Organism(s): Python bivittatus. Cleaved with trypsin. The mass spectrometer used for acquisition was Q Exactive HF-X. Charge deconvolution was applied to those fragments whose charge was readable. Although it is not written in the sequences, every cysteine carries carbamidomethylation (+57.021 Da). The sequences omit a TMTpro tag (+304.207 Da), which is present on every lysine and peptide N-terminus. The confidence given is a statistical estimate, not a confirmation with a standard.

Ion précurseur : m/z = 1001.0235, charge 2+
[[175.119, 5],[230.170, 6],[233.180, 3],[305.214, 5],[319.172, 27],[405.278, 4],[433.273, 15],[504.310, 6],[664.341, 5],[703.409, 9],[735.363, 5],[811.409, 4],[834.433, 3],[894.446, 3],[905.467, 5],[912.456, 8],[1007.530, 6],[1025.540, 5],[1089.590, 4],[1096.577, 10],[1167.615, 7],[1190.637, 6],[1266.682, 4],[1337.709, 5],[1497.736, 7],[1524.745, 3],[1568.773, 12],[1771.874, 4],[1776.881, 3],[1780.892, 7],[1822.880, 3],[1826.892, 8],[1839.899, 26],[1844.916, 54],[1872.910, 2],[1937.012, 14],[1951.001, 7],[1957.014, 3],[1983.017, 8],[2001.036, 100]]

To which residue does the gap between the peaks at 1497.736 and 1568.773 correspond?
The separation is 71.037, consistent with alanine (A) at residue mass 71.037.

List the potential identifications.
* QACFTIAAVSTIDSGR [secure, 99%]

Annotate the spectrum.
2001.036 [parent] | 319.172 [y3] | 433.273 [b1] | 1568.773 [y15] | 1096.577 [b7] | 912.456 [b5] | 1167.615 [b8] | 1497.736 [y14] | 1190.637 [y12] | 504.310 [b2] | 1007.530 [b6-H2O] | 175.119 [y1] | 1337.709 [y13] | 1025.540 [b6] | 305.214 [tag ion] | 664.341 [b3] | 905.467 [y9] | 735.363 [y7] | 405.278 [a1] | 811.409 [b4] | 1089.590 [y11] | 1266.682 [b9] | 834.433 [y8] | 894.446 [b5-H2O]

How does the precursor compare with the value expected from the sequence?
Error +0.1 ppm vs. calculated m/z 1001.0234.

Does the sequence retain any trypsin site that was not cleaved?
None.

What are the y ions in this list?
y1, y3, y7, y8, y9, y11, y12, y13, y14 and y15.

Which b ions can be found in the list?
b1, b2, b3, b4, b5, b6, b7, b8 and b9.